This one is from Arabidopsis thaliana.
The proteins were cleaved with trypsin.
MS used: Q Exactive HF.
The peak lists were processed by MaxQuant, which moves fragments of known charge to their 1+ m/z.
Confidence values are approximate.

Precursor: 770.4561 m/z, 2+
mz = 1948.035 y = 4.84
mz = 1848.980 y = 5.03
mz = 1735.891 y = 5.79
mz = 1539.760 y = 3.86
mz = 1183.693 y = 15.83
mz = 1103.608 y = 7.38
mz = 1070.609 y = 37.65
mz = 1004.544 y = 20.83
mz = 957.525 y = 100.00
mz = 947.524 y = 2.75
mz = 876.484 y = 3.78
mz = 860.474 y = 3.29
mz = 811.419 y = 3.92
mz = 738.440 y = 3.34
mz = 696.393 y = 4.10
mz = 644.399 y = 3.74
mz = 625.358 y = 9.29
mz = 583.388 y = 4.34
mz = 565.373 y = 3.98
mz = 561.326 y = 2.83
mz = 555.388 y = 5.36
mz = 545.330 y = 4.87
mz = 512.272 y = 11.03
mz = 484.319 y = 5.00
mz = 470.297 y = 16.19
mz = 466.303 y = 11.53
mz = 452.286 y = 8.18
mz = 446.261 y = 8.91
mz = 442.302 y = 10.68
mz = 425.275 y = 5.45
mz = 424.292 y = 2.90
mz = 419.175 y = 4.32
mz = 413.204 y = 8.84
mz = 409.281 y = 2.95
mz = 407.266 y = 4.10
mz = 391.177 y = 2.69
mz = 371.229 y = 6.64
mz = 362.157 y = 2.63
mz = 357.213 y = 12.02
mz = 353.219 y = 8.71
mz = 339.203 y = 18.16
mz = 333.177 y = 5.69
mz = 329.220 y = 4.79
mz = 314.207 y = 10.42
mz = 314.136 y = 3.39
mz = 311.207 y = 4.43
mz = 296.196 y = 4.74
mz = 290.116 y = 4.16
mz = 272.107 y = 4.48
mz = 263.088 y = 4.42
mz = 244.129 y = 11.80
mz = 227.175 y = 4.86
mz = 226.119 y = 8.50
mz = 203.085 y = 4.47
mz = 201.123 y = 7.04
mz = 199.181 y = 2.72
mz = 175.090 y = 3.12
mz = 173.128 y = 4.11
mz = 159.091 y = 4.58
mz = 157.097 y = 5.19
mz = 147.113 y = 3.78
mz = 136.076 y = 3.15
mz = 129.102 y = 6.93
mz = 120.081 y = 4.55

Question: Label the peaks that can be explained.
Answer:
- 957.525: y9
- 1070.609: y10
- 339.203: b4-H2O
- 470.297: b5
- 1183.693: y11
- 357.213: b4
- 244.129: b3
- 512.272: internal-PTDVV
- 442.302: a5
- 314.207: internal-SLL
- 625.358: internal-PTDVVI
- 446.261: y4
- 413.204: internal-PTDV
- 226.119: b3-H2O
- 452.286: b5-H2O
- 201.123: internal-SL
- 129.102: a2
- 333.177: y3
- 425.275: internal-LLPT
- 157.097: b2
- 545.330: y5
- 227.175: internal-LL
- 329.220: a4
- 296.196: internal-SLL-H2O
- 173.128: internal-SL-CO
- 565.373: b6-H2O
- 147.113: y1
- 644.399: y6
- 314.136: internal-PTD
- 860.474: y8
- 199.181: internal-LL-CO

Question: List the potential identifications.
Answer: GVSLLLPTDVVIADK [0.99]

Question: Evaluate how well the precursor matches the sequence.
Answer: The error is +3.7 ppm, given a calculated m/z of 770.4533.

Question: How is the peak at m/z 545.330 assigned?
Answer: The peak at m/z 545.330 is the ion y5, which here means the last 5 residues (VIADK), charge 1+.